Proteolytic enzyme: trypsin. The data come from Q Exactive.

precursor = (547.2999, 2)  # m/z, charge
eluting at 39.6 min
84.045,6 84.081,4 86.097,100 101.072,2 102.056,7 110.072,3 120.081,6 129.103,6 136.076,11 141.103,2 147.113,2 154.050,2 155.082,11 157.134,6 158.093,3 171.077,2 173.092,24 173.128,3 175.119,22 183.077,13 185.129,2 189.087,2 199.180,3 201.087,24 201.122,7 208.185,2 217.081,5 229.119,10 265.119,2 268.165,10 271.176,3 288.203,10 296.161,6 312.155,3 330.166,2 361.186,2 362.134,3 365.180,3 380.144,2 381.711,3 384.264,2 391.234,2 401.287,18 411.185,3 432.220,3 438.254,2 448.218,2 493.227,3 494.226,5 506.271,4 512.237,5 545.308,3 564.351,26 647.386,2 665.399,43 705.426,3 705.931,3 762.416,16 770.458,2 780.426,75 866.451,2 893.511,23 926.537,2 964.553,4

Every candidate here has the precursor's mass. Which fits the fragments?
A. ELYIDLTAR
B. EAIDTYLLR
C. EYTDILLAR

The answer is B, EAIDTYLLR. Count the b and y ions that match: 2 for A, 9 for B and 2 for C.

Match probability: 0.99
Assignments: 86.097 is imm. L/I, 780.426 is y6, 665.399 is y5, 564.351 is y4, 201.087 is b2, 173.092 is a2, 893.511 is y7, 175.119 is y1, 401.287 is y3, 762.416 is y6-H2O, 183.077 is b2-H2O, 136.076 is imm. Y, 288.203 is y2, 229.119 is int(ID), 102.056 is a1, 201.122 is int(ID-CO), 84.045 is imm. E-H2O, 157.134 is int(AI-CO), 296.161 is b3-H2O, 217.081 is int(DT), 512.237 is b5-H2O, 964.553 is y8, 271.176 is y2-NH3, 362.134 is int(DTY-H2O), 411.185 is b4-H2O, 493.227 is int(IDTY), 158.093 is y1-NH3, 312.155 is int(IDT-H2O), 381.711 is y6-H2O(2+), 384.264 is y3-NH3, 189.087 is int(DT-CO), 330.166 is int(IDT), 380.144 is int(DTY), 185.129 is int(AI), 647.386 is y5-H2O, 265.119 is int(TY), 438.254 is y7-H2O(2+)